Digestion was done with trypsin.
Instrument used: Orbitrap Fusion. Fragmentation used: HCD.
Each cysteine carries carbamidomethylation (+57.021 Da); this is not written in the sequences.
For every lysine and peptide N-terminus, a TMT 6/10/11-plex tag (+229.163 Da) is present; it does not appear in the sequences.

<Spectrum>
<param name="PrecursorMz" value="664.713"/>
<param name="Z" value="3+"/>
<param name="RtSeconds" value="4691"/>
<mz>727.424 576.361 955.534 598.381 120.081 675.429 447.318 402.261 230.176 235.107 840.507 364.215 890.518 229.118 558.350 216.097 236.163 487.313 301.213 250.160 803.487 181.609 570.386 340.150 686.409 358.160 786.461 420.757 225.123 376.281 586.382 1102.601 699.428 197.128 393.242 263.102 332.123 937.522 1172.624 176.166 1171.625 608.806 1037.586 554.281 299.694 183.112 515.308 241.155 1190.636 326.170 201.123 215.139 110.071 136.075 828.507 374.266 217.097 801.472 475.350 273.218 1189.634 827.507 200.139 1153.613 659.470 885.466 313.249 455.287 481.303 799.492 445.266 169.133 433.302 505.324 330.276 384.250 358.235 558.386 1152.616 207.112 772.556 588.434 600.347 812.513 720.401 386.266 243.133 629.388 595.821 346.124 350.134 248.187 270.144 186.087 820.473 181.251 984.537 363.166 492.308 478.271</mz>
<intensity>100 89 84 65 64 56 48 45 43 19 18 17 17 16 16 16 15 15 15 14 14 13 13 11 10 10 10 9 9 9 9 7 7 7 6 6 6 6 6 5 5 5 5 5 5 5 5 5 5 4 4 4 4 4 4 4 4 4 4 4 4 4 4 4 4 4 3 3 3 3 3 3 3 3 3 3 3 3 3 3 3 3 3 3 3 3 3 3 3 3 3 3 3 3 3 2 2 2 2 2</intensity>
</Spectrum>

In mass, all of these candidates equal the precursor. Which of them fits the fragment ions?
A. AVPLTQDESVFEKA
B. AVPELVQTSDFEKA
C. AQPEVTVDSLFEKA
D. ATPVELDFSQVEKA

Answer: D
How many b and y ions match? 4 for A, 3 for B, 3 for C and 15 for D.

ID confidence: 99%
Matched peaks: y2 447.318; y3 576.361; y4 675.429; y5 803.487; y6 890.518; y7 1037.586; y8 1152.616; b1 301.213; b2 402.261; b4 598.381; b5 727.424; b6 840.507; b7 955.534; b8 1102.601; b9 1189.634; y3-H2O 558.350; y5-NH3 786.461; y5-H2O²⁺ 393.242; b2-H2O 384.250; b3-H2O 481.303; b7-H2O 937.522; b9-H2O 1171.625; a1 273.218; a2 374.266; a4 570.386; a5 699.428; a6 812.513; internal-PV-CO 169.133; internal-PV 197.128; internal-VE-CO 201.123; internal-FS-CO 207.112; internal-EL-CO 215.139; internal-SQ 216.097; internal-FS-H2O 217.097; internal-EL-H2O 225.123; internal-VE 229.118; internal-FS 235.107; internal-EL 243.133; internal-DF 263.102; internal-PVE 326.170; internal-DFS-H2O 332.123; internal-ELD-H2O 340.150; internal-DFS 350.134; internal-ELD 358.160; internal-FSQ 363.166; internal-EK 487.313; internal-PVELD 554.281; internal-VEK 586.382; immonium F 120.081; y8+i 1153.613; b9-H2O+i 1172.624; b9+i 1190.636